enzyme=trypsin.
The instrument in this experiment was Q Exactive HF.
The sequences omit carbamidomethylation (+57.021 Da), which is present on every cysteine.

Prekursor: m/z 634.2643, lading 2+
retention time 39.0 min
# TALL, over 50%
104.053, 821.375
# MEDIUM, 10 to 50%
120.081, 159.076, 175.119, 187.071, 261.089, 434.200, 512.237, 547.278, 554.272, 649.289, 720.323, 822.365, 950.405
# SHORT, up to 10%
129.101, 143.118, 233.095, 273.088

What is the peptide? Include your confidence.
{"DAMETASQSGDR": 0.99}

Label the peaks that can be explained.
104.053 imm M, 821.375 y8+, 175.119 y1+, 649.289 y6+, 720.323 y7+, 950.405 y9+, 187.071 b2+, 261.089 ME internal, 159.076 a2+, 434.200 y4+, 233.095 ME-CO internal

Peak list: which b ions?
b2.